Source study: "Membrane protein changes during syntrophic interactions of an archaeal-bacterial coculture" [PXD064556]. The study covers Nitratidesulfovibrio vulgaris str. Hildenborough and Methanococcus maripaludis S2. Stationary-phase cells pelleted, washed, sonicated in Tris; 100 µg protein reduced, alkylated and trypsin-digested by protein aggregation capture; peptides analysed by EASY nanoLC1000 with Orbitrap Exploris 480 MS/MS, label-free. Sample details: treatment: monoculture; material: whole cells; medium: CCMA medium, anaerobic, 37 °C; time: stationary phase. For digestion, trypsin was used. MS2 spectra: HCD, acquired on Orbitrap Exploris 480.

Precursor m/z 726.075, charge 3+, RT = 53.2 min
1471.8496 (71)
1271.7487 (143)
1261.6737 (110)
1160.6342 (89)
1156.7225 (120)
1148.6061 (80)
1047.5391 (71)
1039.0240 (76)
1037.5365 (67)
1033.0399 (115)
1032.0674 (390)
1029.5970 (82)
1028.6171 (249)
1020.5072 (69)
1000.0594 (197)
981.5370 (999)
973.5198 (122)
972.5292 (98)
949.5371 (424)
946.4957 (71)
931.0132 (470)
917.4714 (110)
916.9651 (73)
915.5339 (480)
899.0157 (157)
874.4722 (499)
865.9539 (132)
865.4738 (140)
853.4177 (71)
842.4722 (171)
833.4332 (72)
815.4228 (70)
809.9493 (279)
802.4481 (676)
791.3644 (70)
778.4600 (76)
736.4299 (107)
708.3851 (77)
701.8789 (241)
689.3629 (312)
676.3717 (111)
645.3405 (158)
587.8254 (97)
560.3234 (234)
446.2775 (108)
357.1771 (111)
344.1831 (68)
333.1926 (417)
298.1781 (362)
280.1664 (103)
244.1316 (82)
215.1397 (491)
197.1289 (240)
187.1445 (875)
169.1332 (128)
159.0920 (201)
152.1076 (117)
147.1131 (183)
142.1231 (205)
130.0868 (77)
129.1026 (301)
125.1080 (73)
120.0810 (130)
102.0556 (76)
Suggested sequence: LTTLEM(+15.99)SLDKLILENLWK
Est. probability: 0.99
Elemental formula: C99H166N22O30S
Theoretical neutral mass: 2175.1861 Da
Explained intensity: 77%
From protein: A-type ATP synthase subunit C (atpC, Q6LYE9)
Measured neutral mass: 2175.203 Da
Matched peaks:
1471.8496 (71) <y12>
1271.7487 (143) <y10>
1261.6737 (110) <b11>
1160.6342 (89) <none>
1156.7225 (120) <y9>
1148.6061 (80) <none>
1047.5391 (71) <none>
1039.0240 (76) <none>
1037.5365 (67) <none>
1033.0399 (115) <none>
1032.0674 (390) <y17^2+>
1029.5970 (82) <none>
1028.6171 (249) <y8>
1020.5072 (69) <none>
1000.0594 (197) <y17-CH4SO^2+>
981.5370 (999) <y16^2+>
973.5198 (122) <none>
972.5292 (98) <y16-H2O^2+>
949.5371 (424) <y16-CH4SO^2+>
946.4957 (71) <none>
931.0132 (470) <y15^2+>
917.4714 (110) <none>
916.9651 (73) <none>
915.5339 (480) <y7>
899.0157 (157) <y15-CH4SO^2+>
874.4722 (499) <y14^2+>
865.9539 (132) <none>
865.4738 (140) <y14-H2O^2+>
853.4177 (71) <none>
842.4722 (171) <y14-CH4SO^2+>
833.4332 (72) <none>
815.4228 (70) <none>
809.9493 (279) <y13^2+>
802.4481 (676) <y6>
791.3644 (70) <none>
778.4600 (76) <none>
736.4299 (107) <y12^2+>
708.3851 (77) <none>
701.8789 (241) <none>
689.3629 (312) <y5>
676.3717 (111) <none>
645.3405 (158) <none>
587.8254 (97) <none>
560.3234 (234) <y4>
446.2775 (108) <y3>
357.1771 (111) <int(LEN)>
344.1831 (68) <int(TLE)>
333.1926 (417) <y2>
298.1781 (362) <b3-H2O>
280.1664 (103) <none>
244.1316 (82) <int(DK)>
215.1397 (491) <b2>
197.1289 (240) <b2-H2O>
187.1445 (875) <a2>
169.1332 (128) <none>
159.0920 (201) <immonium W>
152.1076 (117) <none>
147.1131 (183) <y1>
142.1231 (205) <none>
130.0868 (77) <y1-NH3>
129.1026 (301) <y1-H2O>
125.1080 (73) <none>
120.0810 (130) <none>
102.0556 (76) <immonium E>